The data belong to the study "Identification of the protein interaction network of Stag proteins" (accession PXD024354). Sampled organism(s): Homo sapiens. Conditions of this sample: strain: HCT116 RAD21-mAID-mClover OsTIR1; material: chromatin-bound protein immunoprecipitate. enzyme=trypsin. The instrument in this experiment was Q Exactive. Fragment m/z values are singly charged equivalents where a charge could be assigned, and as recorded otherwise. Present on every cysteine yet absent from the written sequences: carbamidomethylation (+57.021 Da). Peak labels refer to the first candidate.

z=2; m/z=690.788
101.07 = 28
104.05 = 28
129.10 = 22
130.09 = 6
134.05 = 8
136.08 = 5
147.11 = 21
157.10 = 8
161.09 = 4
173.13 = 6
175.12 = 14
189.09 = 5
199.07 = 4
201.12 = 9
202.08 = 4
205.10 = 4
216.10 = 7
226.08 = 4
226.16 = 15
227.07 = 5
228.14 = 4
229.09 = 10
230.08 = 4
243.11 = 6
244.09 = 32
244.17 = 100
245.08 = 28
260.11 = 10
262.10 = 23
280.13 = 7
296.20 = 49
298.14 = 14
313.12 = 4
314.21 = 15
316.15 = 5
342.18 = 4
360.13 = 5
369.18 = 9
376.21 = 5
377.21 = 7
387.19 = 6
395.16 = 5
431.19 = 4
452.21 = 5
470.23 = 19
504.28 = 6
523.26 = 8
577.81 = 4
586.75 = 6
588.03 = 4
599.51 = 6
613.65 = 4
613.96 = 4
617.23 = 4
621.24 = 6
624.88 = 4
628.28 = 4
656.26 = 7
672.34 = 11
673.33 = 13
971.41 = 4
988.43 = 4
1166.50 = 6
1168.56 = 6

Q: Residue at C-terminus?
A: Aspartate (D).

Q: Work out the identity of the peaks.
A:
134.05	y1+ +D
262.10	y2+ +Q
621.24	y5+ +NNM
189.09	b2+ +TS
431.19	b4+ +QN
988.43	b9+
244.09	y2-H2O+
245.08	y2-NH3+
971.41	b9-NH3+
161.09	a2+
342.18	internal-LNN
360.13	internal-NNM
101.07	imm. Q
104.05	imm. M

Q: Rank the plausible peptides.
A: TSQNSELNNMQD
Estimated probability: 0.99